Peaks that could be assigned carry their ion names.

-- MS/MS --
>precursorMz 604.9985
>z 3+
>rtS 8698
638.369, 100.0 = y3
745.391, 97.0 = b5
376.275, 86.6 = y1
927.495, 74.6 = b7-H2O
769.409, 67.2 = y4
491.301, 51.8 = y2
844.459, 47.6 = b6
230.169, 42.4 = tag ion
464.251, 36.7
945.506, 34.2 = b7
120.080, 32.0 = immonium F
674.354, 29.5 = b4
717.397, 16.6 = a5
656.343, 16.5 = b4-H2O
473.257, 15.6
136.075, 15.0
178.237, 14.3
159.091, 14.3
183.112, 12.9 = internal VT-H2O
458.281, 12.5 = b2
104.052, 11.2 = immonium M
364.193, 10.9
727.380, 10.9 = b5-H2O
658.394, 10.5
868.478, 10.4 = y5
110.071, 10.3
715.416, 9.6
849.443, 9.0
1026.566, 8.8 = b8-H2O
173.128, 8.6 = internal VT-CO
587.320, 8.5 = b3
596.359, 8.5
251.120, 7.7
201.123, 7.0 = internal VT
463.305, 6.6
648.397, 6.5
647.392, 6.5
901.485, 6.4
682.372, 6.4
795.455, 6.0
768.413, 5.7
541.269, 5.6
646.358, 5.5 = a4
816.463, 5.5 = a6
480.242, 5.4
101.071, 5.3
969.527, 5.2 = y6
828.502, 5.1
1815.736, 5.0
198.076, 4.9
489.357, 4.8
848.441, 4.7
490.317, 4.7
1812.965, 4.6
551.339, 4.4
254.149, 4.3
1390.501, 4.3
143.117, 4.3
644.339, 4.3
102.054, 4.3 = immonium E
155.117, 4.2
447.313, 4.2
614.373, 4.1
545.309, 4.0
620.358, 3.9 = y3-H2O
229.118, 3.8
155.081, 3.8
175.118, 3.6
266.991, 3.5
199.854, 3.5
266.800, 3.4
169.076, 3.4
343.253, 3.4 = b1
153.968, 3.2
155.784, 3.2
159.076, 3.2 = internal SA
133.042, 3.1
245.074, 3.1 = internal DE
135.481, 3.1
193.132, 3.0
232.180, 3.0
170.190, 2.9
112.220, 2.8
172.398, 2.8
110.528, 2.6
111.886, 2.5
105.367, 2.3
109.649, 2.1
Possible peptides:
- [+229.1629]-LDESAVTVMFDK[+229.1629]: secure, 99%
Cleavages seen: 11 of 11
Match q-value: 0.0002
Species: Felis catus
Precursor neutral mass: 1811.974 Da
Stretches of unproven order: none

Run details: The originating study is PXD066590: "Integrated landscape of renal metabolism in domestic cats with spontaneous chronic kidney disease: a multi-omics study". The sample comes from Felis catus. The sample: material: kidney cortex. Enzyme used for proteolysis: trypsin. Which instrument? Orbitrap Fusion Lumos.